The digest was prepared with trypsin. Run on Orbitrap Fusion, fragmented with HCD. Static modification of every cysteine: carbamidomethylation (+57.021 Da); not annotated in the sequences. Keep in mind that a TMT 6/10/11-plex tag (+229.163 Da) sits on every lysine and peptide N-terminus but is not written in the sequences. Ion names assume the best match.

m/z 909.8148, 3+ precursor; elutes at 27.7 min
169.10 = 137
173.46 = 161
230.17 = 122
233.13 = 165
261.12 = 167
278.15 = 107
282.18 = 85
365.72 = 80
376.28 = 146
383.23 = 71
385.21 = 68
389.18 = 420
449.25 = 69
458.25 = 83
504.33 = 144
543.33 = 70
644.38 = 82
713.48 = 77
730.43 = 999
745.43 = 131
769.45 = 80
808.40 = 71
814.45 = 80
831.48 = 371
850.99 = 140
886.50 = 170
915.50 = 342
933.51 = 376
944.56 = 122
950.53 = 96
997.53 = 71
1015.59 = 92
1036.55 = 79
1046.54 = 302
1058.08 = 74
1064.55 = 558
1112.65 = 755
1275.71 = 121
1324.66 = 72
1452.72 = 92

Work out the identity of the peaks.
y1 +K (376.28), y2 +Q (504.33), y4 +PE (730.43), y4(2+) (365.72), y5 +T (831.48), y6 +L (944.56), y7 +A (1015.59), y8 +P (1112.65), y9 +Y (1275.71), b3 +ELA (543.33), b4 +T (644.38), b5 +T (745.43), b7 +ST (933.51), b8 +M (1064.55), b10 +PY (1324.66), b11 +Q (1452.72), b6-H2O (814.45), b7-H2O (915.50), b8-H2O (1046.54), a8 (1036.55), PA internal (169.10), PY-CO internal (233.13), PY internal (261.12), PAL internal (282.18), PALT internal (383.23), PYQ internal (389.18), cleaved tag (230.17)

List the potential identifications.
ELATTSTMPYQYPALTPEQK, probability 99%

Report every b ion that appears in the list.
b3, b4, b5, b7, b8, b10 and b11.

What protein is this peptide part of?
Isoform 2 of Fructose-bisphosphate aldolase A (ALDOA, P04075-2), residues 48 to 67.